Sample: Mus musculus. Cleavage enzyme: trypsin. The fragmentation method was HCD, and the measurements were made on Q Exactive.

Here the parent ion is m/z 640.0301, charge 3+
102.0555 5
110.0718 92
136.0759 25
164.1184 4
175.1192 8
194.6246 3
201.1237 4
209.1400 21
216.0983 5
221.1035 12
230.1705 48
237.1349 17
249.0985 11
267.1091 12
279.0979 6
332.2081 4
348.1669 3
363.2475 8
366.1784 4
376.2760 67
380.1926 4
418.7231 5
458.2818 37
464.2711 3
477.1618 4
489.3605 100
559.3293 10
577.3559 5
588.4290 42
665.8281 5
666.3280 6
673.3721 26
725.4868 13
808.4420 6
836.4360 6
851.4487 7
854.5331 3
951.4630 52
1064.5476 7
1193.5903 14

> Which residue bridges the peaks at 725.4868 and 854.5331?
Gap: 129.0463 | Match: glutamate (E) | Residue mass: 129.0426

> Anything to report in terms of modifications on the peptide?
Yep: a TMT 6/10/11-plex tag on the N-terminus, succinylation on K1 and a TMT 6/10/11-plex tag on K11.

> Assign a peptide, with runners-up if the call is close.
#1 (tmt)-K(succ)TNYDIEHVIK(tmt): 0.90

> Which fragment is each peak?
489.3605 y2, 110.0718 Imm-H, 376.2760 y1, 951.4630 b5, 230.1705 whole tag, 588.4290 y3, 458.2818 b1, 673.3721 b3, 136.0759 Imm-Y, 209.1400 internal HV-CO, 237.1349 internal HV, 1193.5903 b7, 725.4868 y4, 267.1091 internal EH, 249.0985 internal EH-H2O, 559.3293 b2, 363.2475 y4++, 1064.5476 b6, 666.3280 b8++ 13C, 279.0979 internal YD, 836.4360 b4, 808.4420 a4, 102.0555 Imm-E, 665.8281 b8++, 216.0983 internal TN, 418.7231 b4++, 380.1926 internal IEH, 366.1784 internal EHV, 348.1669 internal EHV-H2O, 854.5331 y5

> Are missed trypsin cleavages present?
No missed sites.

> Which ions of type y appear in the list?
y1, y2, y3, y4 and y5.

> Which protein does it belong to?
Annexin A6 (Anxa6, P14824), residues 569 to 579.